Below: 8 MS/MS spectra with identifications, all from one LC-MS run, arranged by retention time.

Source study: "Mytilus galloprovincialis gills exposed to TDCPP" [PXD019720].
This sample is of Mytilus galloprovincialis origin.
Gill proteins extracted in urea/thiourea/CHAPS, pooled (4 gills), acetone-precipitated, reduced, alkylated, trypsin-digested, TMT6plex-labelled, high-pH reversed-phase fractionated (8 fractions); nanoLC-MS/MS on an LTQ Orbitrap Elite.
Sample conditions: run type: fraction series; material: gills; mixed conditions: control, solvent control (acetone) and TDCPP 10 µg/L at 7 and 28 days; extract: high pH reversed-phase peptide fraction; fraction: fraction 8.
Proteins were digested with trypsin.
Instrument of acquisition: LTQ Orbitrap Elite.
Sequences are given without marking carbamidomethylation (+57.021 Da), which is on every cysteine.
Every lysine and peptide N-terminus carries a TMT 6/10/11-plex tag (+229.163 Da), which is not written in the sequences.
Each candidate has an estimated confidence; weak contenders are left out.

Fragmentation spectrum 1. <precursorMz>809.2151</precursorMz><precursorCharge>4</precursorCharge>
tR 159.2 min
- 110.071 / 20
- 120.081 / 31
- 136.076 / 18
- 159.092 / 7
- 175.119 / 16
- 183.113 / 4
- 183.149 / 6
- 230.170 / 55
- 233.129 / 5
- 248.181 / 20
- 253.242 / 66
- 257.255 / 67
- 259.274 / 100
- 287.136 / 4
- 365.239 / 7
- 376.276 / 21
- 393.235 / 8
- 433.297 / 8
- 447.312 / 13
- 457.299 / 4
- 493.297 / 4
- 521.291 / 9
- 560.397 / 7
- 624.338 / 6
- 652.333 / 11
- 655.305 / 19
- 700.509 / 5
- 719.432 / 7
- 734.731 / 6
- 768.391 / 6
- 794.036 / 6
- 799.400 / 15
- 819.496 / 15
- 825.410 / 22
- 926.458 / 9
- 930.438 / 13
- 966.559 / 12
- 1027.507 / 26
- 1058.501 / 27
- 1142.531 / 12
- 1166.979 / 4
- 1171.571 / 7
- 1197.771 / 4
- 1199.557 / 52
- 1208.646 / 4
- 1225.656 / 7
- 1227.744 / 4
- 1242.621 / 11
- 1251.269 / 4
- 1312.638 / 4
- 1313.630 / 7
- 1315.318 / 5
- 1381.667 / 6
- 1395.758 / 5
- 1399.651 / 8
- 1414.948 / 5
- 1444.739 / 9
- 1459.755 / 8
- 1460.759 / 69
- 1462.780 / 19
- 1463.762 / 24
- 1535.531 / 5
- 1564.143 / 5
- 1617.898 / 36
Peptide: KIKVLGPYTFSIGDTTGLSTYER
Confidence: firm, 99%
Other contenders: none close
Formula: C140[13C]12H244N31[15N]3O42; Calculated monoisotopic mass: 3232.8316 Da; Protein match: E1 ubiquitin-activating enzyme (MGAL_10B049942, A0A8B6GA17); Order taken from the database: K1-I2, K3-Y8, T9-S11, S19-E22
Fragment matches: imm F = 120.081 | imm Y = 136.076 | y1 = 175.119 | intact tag = 230.170 | y2-NH3 = 287.136 | y5 = 655.305 | b2 = 700.509 | y6 = 768.391 | b8++ = 794.036 | y7 = 825.410 | y8 = 926.458 | y9 = 1027.507 | y10 = 1142.531 | y11 = 1199.557 | y12 = 1312.638 | y12 isotope = 1313.630 | y13-H2O = 1381.667

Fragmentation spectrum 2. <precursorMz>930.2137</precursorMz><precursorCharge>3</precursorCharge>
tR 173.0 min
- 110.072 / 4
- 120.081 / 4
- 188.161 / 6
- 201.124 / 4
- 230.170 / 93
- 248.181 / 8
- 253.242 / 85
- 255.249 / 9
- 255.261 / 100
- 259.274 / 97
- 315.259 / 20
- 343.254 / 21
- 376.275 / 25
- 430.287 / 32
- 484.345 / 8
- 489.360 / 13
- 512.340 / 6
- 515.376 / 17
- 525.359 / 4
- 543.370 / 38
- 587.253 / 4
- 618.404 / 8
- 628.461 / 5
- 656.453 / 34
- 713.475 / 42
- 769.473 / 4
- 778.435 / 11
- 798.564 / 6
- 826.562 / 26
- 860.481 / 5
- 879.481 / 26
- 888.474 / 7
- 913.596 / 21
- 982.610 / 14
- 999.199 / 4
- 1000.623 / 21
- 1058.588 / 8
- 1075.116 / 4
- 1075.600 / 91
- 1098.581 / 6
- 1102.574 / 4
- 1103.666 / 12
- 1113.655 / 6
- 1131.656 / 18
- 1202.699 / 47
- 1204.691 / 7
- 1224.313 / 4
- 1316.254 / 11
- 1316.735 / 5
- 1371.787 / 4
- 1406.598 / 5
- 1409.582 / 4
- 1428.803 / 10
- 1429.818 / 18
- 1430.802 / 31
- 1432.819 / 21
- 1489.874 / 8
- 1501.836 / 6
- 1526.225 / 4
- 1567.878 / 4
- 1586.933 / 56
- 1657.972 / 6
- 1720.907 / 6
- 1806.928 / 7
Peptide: ISLLGLSSMAPGKPVTCEIK
Confidence: firm, 99%
Other contenders: none close
Formula: C116[13C]12H221N26[15N]3O34S2; Calculated monoisotopic mass: 2787.6211 Da; Protein match: Aconitate hydratase, mitochondrial (MGAL_10B008954, A0A8B6CGZ3); Order taken from the database: G12-K13, P14-V15
Fragment matches: SL internal = 201.124 | intact tag = 230.170 | a1 = 315.259 | b1 = 343.254 | y1 = 376.275 | b2 = 430.287 | y2 = 489.360 | PGK internal = 512.340 | a3 = 515.376 | b3-H2O = 525.359 | b3 = 543.370 | PVTCE internal = 587.253 | y3 = 618.404 | a4 = 628.461 | b4 = 656.453 | b5 = 713.475 | y4 = 778.435 | a6 = 798.564 | b6 = 826.562 | y5 = 879.481 | b7 = 913.596 | b8-H2O = 982.610 | b8 = 1000.623 | y7 = 1075.600 | a9 = 1103.666 | b9-H2O = 1113.655 | b9 = 1131.656 | b10 = 1202.699 | y9 = 1489.874 | y10 = 1586.933 | y11 = 1657.972

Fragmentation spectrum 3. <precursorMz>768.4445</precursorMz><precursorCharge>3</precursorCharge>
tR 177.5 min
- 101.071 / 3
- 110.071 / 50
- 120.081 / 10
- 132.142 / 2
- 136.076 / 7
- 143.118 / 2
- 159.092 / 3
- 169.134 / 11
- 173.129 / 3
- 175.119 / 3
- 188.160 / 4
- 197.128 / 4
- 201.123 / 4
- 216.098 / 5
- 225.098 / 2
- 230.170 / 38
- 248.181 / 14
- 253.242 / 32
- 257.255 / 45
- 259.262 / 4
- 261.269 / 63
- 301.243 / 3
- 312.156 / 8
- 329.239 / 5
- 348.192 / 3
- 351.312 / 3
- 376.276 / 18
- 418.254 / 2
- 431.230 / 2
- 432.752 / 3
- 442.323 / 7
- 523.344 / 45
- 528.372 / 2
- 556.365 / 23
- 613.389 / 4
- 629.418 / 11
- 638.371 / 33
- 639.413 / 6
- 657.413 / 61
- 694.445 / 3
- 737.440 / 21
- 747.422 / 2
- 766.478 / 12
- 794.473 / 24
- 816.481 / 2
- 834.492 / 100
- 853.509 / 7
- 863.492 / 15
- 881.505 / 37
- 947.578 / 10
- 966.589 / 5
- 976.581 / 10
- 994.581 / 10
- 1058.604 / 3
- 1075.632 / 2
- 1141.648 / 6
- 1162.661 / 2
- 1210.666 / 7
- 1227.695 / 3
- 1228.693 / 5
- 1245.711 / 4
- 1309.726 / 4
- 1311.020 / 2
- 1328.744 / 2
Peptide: VLNTHSLFSQLPVDFK
Confidence: firm, 99%
Other contenders: none close
Formula: C102[13C]8H173N23[15N]2O28; Calculated monoisotopic mass: 2302.3091 Da; Protein match: Sulfotransferase domain-containing protein (MGAL_10B039378, A0A8B6GB56); Order taken from the database: none
Fragment matches: imm Q = 101.071 | imm H = 110.071 | imm F = 120.081 | PV-CO internal = 169.134 | SL-CO internal = 173.129 | PV internal = 197.128 | SL internal = 201.123 | NT internal = 216.098 | HS internal = 225.098 | intact tag = 230.170 | a1 = 301.243 | PVD internal = 312.156 | b1 = 329.239 | SLF internal = 348.192 | y1 = 376.276 | b2 = 442.323 | y2 = 523.344 | a3 = 528.372 | b3 = 556.365 | a4 = 629.418 | y3 = 638.371 | b4 = 657.413 | y4 = 737.440 | a5 = 766.478 | b5 = 794.473 | y5-H2O = 816.481 | y5 = 834.492 | a6 = 853.509 | b6-H2O = 863.492 | b6 = 881.505 | y6 = 947.578 | a7 = 966.589 | b7-H2O = 976.581 | b7 = 994.581 | y7-NH3 = 1058.604 | y7 = 1075.632 | b8 = 1141.648 | y8 = 1162.661 | b9 = 1228.693 | y9 = 1309.726

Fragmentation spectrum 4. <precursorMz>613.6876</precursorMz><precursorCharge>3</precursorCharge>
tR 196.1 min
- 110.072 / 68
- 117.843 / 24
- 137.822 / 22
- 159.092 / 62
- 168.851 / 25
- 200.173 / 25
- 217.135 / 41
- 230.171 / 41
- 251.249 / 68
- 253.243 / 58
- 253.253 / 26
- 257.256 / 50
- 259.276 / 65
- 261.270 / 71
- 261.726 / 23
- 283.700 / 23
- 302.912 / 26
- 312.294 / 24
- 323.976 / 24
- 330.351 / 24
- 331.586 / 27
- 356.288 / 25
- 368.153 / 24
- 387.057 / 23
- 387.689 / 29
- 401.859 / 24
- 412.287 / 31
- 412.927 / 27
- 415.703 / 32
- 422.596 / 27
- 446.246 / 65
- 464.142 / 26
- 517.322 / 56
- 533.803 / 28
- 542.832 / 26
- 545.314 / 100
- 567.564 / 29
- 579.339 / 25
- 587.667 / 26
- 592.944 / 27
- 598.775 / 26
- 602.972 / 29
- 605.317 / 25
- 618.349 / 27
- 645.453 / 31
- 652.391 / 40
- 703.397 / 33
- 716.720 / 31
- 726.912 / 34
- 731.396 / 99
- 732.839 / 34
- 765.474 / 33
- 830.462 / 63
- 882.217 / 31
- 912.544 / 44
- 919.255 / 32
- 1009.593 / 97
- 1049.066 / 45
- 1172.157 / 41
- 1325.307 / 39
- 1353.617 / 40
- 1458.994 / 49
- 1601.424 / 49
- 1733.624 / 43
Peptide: ESVWVPFLHLLNR
Confidence: firm, 99%
Other contenders: none close
Formula: C85[13C]4H136N21[15N]O20; Calculated monoisotopic mass: 1838.0406 Da; Protein match: V-type H+-transporting ATPase subunit H (MGAL_10B022895, A0A8B6BNK0); Order taken from the database: E1-S2, H9-R13
Fragment matches: imm H = 110.072 | imm W = 159.092 | intact tag = 230.171 | b2 = 446.246 | a3 = 517.322 | b3 = 545.314 | y5 = 652.391 | a4 = 703.397 | b4 = 731.396 | y6 = 765.474 | b5 = 830.462 | y7 = 912.544 | y8 = 1009.593

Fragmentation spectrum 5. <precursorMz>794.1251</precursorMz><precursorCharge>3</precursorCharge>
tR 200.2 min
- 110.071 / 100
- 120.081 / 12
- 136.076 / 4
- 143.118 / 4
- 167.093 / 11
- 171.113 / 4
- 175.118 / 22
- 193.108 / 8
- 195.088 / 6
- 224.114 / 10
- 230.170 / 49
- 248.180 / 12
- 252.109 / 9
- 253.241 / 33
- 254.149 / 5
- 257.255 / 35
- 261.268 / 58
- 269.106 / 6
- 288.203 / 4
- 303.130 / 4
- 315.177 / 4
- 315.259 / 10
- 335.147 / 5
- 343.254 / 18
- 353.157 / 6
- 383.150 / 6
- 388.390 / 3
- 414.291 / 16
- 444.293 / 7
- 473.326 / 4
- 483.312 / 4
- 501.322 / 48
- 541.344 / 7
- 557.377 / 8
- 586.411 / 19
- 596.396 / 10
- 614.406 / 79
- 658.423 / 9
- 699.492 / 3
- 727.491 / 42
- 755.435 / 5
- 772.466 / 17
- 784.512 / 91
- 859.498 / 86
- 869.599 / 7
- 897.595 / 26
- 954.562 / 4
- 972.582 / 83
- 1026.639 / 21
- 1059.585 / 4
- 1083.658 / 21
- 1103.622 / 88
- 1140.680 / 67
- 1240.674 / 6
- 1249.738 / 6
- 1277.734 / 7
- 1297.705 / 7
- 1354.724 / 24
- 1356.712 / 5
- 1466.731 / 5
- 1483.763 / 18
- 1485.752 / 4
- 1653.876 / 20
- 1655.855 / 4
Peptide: IASLIGLEGGHMISNTLGVLR
Confidence: firm, 99%
Other contenders: none close
Formula: C102[13C]4H183N28[15N]O30S; Calculated monoisotopic mass: 2379.3511 Da; Protein match: Dipeptidase (MGAL_10B022806, A0A8B6DQE9); Order taken from the database: G18-V19
Fragment matches: imm H = 110.071 | IG-CO internal = 143.118 | GH-CO internal = 167.093 | IG internal = 171.113 | y1 = 175.118 | GH internal = 195.088 | intact tag = 230.170 | GGH internal = 252.109 | HM internal = 269.106 | y2 = 288.203 | SNT internal = 303.130 | a1 = 315.259 | b1 = 343.254 | GGHM internal = 383.150 | b2 = 414.291 | y4 = 444.293 | a3 = 473.326 | b3-H2O = 483.312 | b3 = 501.322 | y5 = 557.377 | a4 = 586.411 | b4-H2O = 596.396 | b4 = 614.406 | y6 = 658.423 | a5 = 699.492 | b5 = 727.491 | y7-NH3 = 755.435 | y7 = 772.466 | b6 = 784.512 | y8 = 859.498 | a7 = 869.599 | b7 = 897.595 | y9 = 972.582 | b8 = 1026.639 | b9 = 1083.658 | y10 = 1103.622 | b10 = 1140.680 | y11 = 1240.674 | a11 = 1249.738 | b11 = 1277.734 | y12 = 1297.705 | y13 = 1354.724 | y14-NH3 = 1466.731 | y14 = 1483.763 | y16 = 1653.876

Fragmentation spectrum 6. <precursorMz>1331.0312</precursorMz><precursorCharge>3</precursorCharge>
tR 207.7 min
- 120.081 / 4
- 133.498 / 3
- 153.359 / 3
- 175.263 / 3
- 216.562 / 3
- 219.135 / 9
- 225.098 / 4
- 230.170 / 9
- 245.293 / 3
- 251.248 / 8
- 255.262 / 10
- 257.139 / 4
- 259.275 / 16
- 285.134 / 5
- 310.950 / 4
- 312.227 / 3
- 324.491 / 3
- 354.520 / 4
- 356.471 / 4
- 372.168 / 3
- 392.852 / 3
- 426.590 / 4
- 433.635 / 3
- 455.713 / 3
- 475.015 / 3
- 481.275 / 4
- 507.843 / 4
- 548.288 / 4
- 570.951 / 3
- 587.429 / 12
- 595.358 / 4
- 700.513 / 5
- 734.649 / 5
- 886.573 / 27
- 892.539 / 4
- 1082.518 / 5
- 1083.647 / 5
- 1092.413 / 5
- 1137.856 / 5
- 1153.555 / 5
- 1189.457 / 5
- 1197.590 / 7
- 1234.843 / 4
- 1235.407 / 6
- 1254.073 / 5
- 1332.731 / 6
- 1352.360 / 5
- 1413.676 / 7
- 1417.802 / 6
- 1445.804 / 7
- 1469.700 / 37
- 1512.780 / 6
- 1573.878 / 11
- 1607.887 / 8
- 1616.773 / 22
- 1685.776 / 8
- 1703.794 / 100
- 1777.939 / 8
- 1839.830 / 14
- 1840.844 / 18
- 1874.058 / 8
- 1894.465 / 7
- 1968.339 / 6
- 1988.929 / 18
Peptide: KLADQCTGLQGFLIFHSFGGGTGSGFTSLLMER
Confidence: good, 90%
Other contenders: none close
Formula: C173[13C]8H282N44[15N]2O51S2; Calculated monoisotopic mass: 3990.0538 Da; Order taken from the database: A3-D4, Q5-G8, G11-F12, L13-F15, G19-T22, G23-L29, L30-R33
Fragment matches: imm F = 120.081 | HS internal = 225.098 | intact tag = 230.170 | FH-CO internal = 257.139 | FH internal = 285.134 | FHS internal = 372.168 | y4 = 548.288 | b1 = 587.429 | b2 = 700.513 | b4 = 886.573 | y11 = 1197.590 | b8 = 1332.731 | b9 = 1445.804 | y15 = 1469.700 | b10 = 1573.878 | y16 = 1616.773 | y17-H2O = 1685.776 | y17 = 1703.794 | b12 = 1777.939 | y18 = 1840.844 | b13-NH3 = 1874.058

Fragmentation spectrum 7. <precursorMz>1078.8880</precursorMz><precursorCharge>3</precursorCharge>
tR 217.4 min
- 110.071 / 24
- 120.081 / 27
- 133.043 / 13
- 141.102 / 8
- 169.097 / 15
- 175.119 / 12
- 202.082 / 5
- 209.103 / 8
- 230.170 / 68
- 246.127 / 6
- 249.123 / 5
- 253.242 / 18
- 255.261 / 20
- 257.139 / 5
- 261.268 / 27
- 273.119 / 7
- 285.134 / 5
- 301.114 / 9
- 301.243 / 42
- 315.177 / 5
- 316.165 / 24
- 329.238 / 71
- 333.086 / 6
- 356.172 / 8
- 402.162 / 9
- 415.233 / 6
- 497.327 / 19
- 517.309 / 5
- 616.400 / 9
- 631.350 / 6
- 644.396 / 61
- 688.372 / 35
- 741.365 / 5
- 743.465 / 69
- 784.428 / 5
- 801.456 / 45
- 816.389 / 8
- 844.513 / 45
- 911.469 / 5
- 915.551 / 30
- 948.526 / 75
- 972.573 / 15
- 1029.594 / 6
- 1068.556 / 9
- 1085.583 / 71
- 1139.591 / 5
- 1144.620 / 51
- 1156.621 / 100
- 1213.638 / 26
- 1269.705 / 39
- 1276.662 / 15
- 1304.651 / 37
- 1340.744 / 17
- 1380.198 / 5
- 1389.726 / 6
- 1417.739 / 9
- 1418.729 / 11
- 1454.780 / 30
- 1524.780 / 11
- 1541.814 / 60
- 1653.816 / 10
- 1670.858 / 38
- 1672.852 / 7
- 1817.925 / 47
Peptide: VPAFVTAGGDCIFESNAIAHFLGNTQLR
Confidence: firm, 99%
Other contenders: none close
Formula: C142[13C]4H225N38[15N]O42S; Calculated monoisotopic mass: 3233.6495 Da; Protein match: Elongation factor 1-gamma (MGAL_10B038562, A0A8B6FH66); Order taken from the database: P2-A3, T25-L27
Fragment matches: imm H = 110.071 | imm F = 120.081 | imm C(cam) = 133.043 | PA-CO internal = 141.102 | PA internal = 169.097 | y1 = 175.119 | SN internal = 202.082 | AH internal = 209.103 | intact tag = 230.170 | HF-CO internal = 257.139 | SNA internal = 273.119 | HF internal = 285.134 | AGGD internal = 301.114 | a1 = 301.243 | PAF internal = 316.165 | b1 = 329.238 | GDC internal = 333.086 | AHF internal = 356.172 | ESNA internal = 402.162 | PAFV internal = 415.233 | b3 = 497.327 | y4 = 517.309 | a4 = 616.400 | y5 = 631.350 | b4 = 644.396 | y6 = 688.372 | b5 = 743.465 | y7-NH3 = 784.428 | y7 = 801.456 | b6 = 844.513 | b7 = 915.551 | y8 = 948.526 | b8 = 972.573 | b9 = 1029.594 | y9-NH3 = 1068.556 | y9 = 1085.583 | y10-NH3 = 1139.591 | b10 = 1144.620 | y10 = 1156.621 | y11 = 1269.705 | a11 = 1276.662 | b11 = 1304.651 | y12 = 1340.744 | b12 = 1417.739 | y13 = 1454.780 | y14-NH3 = 1524.780 | y14 = 1541.814 | y15 = 1670.858 | y16 = 1817.925

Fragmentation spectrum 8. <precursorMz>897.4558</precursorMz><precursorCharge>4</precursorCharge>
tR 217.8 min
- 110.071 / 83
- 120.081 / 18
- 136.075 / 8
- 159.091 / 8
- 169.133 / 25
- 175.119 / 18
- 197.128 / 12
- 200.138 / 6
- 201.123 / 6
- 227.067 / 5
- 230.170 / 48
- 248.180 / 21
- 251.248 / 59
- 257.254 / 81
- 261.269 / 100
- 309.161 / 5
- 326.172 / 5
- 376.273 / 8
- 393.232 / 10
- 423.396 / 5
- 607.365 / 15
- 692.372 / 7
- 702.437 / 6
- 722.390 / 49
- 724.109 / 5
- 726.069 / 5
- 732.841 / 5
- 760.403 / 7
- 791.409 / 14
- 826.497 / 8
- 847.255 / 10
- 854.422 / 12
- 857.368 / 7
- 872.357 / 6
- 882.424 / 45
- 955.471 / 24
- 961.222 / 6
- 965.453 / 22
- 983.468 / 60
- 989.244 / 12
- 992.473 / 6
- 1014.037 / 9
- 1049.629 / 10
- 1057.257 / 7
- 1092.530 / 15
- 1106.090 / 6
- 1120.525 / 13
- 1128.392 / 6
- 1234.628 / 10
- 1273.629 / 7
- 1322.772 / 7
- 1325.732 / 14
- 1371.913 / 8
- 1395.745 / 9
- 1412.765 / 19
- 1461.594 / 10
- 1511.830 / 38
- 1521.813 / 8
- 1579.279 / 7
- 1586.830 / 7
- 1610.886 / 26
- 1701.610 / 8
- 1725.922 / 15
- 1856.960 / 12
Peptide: YTIDCTHPVEDGIMDVVSFEKFLQER
Confidence: firm, 99%
Other contenders: none close
Formula: C154[13C]8H250N36[15N]2O49S2; Calculated monoisotopic mass: 3585.7889 Da; Protein match: Large ribosomal subunit protein eL22 (MGAL_10B090182, A0A8B6F9E7); Order taken from the database: T2-I3, P8-D11, G12-I13, F19-E20, F22-E25
Fragment matches: imm H = 110.071 | imm F = 120.081 | imm Y = 136.075 | PV-CO internal = 169.133 | y1 = 175.119 | PV internal = 197.128 | intact tag = 230.170 | PVE internal = 326.172 | b1 = 393.232 | b3 = 607.365 | y5 = 692.372 | b4 = 722.390 | a5 = 854.422 | b5 = 882.424 | a6 = 955.471 | b6-H2O = 965.453 | b6 = 983.468 | y15++ = 1014.037 | y6 = 1049.629 | a7 = 1092.530 | b7 = 1120.525 | y8 = 1325.732 | y9-NH3 = 1395.745 | y9 = 1412.765 | y10 = 1511.830 | y11 = 1610.886 | y12 = 1725.922 | y13 = 1856.960